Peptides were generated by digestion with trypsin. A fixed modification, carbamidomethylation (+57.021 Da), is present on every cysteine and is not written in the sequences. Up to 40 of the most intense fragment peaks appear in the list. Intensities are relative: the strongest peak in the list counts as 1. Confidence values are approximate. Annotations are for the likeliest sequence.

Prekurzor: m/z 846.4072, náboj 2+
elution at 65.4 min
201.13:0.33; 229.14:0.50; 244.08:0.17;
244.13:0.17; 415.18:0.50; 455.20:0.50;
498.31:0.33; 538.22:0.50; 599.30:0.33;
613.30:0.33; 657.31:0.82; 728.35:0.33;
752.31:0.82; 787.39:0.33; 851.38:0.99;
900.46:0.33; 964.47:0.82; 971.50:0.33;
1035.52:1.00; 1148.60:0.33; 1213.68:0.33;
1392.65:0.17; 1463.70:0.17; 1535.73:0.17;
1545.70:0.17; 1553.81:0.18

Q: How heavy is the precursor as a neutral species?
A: 1690.800 Da [(m/z − 1.00728) × 2].

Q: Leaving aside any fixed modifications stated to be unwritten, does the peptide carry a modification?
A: Yes, oxidation on M12.

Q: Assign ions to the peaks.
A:
y4	538.22
y6	752.31
y7	851.38
y8	964.47
y9	1035.52
y10	1148.60
y12	1392.65
y13	1463.70
b4	415.18
b6	657.31
b7	728.35
b14	1545.70
y2-H2O	244.13
y7-CH4SO	787.39
y9-CH4SO	971.50
a2	201.13

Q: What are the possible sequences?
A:
1. DLADELALVDVM[+15.9949]EDK	99%